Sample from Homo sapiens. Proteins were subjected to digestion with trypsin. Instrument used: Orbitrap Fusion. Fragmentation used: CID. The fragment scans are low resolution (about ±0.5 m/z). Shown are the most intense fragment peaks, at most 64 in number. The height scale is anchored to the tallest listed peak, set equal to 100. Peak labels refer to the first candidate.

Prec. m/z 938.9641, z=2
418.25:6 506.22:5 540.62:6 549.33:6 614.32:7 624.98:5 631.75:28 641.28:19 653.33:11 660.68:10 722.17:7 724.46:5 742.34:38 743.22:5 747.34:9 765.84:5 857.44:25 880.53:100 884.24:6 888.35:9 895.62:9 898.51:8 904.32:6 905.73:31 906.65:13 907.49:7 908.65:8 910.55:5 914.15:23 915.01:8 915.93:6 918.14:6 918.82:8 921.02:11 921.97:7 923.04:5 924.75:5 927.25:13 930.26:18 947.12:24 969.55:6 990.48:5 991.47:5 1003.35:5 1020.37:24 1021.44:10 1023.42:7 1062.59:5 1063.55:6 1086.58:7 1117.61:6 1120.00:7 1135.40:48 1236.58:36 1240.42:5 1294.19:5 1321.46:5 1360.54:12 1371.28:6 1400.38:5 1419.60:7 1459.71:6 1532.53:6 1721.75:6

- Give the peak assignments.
  418.25,b2
724.46,y7-H2O
742.34,y7
743.22,y7 13C
857.44,y8
888.35,b6-NH3
1003.35,b7-NH3
1020.37,b7
1021.44,b7 13C
1086.58,y10
1135.40,b8
1360.54,y12
1419.60,b11
1459.71,y13
1532.53,b12

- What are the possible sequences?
  [TMT6plex]-GMVNC[Carbamidomethyl]NDDQGVLLGR
ID confidence: high, 99%